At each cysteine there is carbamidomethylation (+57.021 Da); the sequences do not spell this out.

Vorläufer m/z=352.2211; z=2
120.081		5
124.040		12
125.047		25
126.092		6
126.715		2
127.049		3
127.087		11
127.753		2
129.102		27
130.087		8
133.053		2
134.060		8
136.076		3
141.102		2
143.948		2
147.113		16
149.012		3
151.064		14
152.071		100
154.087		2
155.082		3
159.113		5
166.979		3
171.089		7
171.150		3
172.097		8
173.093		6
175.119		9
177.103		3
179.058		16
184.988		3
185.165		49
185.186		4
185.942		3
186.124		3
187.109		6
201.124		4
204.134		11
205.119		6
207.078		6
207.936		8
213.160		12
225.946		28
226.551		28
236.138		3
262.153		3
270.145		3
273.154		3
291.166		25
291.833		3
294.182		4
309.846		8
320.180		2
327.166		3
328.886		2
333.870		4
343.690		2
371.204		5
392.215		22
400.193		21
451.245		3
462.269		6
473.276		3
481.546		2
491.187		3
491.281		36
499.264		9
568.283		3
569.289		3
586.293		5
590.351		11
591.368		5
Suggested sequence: LVVTSGK
Est. probability: 99%
Modifications: none | Formula: C31H58N8O10 | Mass error: +0.1 ppm | Intensity explained: 34% | Cleavages seen: 6 of 6
Peak labels: 129.10 [y(1)-18], 130.09 [y(1)-17], 147.11 [y(1)], 185.17 [a(2)], 186.12 [y(2)-18], 187.11 [y(2)-17], 204.13 [y(2)], 213.16 [b(2)], 273.15 [y(3)-18], 291.17 [y(3)], 392.22 [y(4)], 473.28 [y(5)-18], 491.28 [y(5)], 590.35 [y(6)]

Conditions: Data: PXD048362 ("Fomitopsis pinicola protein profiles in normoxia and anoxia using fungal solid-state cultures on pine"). Source organism: Fomitopsis pinicola. Enzymatic digestion was performed using trypsin. Data acquired on Orbitrap Exploris 480.